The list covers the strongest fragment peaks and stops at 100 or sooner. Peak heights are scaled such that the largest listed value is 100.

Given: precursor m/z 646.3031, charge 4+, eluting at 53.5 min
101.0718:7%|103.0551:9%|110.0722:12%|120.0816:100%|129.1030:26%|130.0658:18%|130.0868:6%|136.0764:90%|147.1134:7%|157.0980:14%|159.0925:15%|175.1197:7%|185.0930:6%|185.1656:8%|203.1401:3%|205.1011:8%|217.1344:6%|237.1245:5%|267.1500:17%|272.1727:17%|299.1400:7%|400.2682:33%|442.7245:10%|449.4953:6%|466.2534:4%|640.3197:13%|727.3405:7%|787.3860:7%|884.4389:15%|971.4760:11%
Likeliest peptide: FFTREPQDTYYYSPFSSPH[Carbamidomethyl]R 0.40
Annotated peaks:
175.1197	y1
466.2534	y3
640.3197	y5
787.3860	y6
884.4389	y7
442.7245	y7^2
971.4760	y8
267.1500	a2
157.0980	SP-CO internal
185.0930	SP internal
101.0718	immonium Q
110.0722	immonium H
120.0816	immonium F
136.0764	immonium Y

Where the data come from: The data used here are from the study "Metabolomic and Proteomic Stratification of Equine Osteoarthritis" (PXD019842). The sample derives from Equus caballus. Synovial fluid treated with hyaluronidase and filtered; native or ProteoMiner-depleted; trypsin (plus Lys-C for depleted) digestion; nanoLC Q Exactive, 60, 90 or 120 min gradients. Sample details: material: synovial fluid; extract: ProteoMiner depleted. The protease here was trypsin. Recorded on Q Exactive.